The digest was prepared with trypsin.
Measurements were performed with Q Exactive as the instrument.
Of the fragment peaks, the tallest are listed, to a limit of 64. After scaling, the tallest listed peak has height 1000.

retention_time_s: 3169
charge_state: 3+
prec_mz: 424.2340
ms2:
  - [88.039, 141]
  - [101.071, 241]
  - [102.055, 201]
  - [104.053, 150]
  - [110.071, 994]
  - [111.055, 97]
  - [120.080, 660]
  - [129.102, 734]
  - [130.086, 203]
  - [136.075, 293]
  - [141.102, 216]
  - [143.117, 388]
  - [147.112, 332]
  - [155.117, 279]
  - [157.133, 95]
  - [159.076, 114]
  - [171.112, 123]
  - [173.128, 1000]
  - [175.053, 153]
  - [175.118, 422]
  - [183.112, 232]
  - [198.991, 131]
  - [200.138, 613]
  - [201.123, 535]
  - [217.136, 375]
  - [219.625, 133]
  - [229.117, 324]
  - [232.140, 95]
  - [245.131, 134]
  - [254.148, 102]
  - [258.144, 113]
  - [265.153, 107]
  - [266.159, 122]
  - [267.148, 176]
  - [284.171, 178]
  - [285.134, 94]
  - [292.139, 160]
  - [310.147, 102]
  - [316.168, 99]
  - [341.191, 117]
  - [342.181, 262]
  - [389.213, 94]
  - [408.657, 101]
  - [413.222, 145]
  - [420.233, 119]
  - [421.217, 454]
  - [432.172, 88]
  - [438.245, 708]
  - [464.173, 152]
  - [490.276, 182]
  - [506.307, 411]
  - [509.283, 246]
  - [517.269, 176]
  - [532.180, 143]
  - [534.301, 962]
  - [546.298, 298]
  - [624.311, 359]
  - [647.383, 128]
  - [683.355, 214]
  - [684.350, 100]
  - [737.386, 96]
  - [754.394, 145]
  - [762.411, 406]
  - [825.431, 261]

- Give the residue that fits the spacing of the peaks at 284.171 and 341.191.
  The gap equals 57.020 and corresponds to glycine (G), which has a residue mass of 57.021.

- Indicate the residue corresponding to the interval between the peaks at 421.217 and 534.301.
  The peaks are 113.084 apart, matching leucine or isoleucine (L/I) with residue mass 113.084.

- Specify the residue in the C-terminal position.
  Lysine, i.e. K.

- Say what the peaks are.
  147.112: y1+ +K; 284.171: y2+ +H; 341.191: y3+ +G; 438.245: y4+ +P; 219.625: y4++; 509.283: y5+ +A; 624.311: y6+ +D; 737.386: y7+ +L; 421.217: b3+ +RYT; 534.301: b4+ +I; 647.383: b5+ +L; 762.411: b6+ +D; 129.102: y1-H2O+; 130.086: y1-NH3+; 266.159: y2-H2O+; 267.148: y2-NH3+; 420.233: y4-H2O+; 517.269: b4-NH3+; 506.307: a4+; 292.139: int PGH; 88.039: immonium D; 110.071: immonium H; 136.075: immonium Y

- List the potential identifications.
  RYTILDAPGHK 0.99

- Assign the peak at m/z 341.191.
  For m/z 341.191, the assignment is y3+: the last 3 residues (GHK), charge 1+.

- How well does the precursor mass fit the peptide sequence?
  m/z calculated: 424.2349. Resulting error: -2.2 ppm.